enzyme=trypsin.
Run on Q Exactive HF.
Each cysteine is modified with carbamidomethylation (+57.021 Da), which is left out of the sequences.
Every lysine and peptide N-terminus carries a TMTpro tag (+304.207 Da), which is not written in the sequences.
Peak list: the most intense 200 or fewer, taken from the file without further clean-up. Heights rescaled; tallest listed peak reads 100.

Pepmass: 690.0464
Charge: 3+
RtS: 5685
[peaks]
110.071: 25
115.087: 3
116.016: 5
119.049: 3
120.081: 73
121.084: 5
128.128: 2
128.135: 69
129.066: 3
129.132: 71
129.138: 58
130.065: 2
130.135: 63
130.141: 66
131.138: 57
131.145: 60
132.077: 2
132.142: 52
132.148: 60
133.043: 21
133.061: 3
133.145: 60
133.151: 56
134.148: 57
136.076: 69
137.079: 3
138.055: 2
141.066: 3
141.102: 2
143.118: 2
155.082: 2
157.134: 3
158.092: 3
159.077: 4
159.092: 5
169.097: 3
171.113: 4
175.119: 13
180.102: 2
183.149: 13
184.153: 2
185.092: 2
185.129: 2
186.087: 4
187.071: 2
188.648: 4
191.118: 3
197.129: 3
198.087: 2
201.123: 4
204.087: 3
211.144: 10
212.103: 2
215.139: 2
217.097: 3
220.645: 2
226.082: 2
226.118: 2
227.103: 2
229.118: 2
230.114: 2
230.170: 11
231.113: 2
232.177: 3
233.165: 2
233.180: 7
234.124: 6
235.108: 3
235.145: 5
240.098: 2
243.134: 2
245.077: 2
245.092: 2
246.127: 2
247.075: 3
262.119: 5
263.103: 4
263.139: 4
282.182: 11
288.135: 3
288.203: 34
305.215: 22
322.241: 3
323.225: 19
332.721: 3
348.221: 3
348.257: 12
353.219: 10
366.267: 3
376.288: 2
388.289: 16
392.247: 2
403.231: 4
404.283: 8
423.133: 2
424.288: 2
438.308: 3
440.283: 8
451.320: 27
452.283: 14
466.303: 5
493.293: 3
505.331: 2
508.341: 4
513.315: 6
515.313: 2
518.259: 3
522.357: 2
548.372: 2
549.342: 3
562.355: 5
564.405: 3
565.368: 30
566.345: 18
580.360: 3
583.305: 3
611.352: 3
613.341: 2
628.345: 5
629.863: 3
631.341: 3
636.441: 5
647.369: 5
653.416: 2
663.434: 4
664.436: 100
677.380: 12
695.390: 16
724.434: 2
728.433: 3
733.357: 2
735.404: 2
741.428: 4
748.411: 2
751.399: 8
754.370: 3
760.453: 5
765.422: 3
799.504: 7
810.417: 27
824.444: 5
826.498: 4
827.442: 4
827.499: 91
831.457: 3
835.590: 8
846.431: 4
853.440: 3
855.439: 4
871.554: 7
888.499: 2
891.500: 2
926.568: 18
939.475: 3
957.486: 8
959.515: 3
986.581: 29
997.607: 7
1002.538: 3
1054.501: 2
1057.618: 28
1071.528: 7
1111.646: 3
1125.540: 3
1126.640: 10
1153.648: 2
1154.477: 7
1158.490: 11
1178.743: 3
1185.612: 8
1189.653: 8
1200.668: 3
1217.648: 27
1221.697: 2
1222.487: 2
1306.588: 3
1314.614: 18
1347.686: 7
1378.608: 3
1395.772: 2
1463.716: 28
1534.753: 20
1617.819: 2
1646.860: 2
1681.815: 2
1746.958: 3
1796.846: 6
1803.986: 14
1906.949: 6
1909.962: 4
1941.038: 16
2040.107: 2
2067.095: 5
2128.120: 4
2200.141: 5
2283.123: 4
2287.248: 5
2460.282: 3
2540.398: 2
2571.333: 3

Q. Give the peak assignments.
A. y2 at 566.345 | y3 at 695.390 | y4 at 810.417 | y5 at 957.486 | y6 at 1071.528 | b1 at 452.283 | b2 at 565.368 | b3 at 664.436 | b4 at 827.499 | b5 at 926.568 | b6 at 997.607 | b7 at 1111.646 | y3-18 at 677.380 | y5-18 at 939.475 | y6-17 at 1054.501 | y7-17 at 1125.540 | a1 at 424.288 | a3 at 636.441 | a4 at 799.504 | int(VA-28) at 143.118 | int(AN-28) at 158.092 | int(VA) at 171.113 | int(AN) at 186.087 | int(NF-28) at 234.124 | int(FD-28) at 235.108 | int(VY-28) at 235.145 | int(DE) at 245.077 | int(NF) at 262.119 | int(FD) at 263.103 | int(VY) at 263.139 | int(EK) at 562.355 | int(FDEK) at 824.444 | imm F at 120.081 | imm Y at 136.076 | cleaved tag at 305.215 | tag reporter at 128.128 | tag reporter at 128.135 | tag reporter at 129.132 | tag reporter at 129.138 | tag reporter at 130.135 | tag reporter at 130.141 | tag reporter at 131.138 | tag reporter at 131.145 | tag reporter at 132.142 | tag reporter at 132.148 | tag reporter at 133.145 | tag reporter at 133.151 | tag reporter at 134.148 | imm F isotope at 121.084 | imm Y isotope at 137.079

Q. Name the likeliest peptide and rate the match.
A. FLVYVANFDEKD
Match confidence: very strong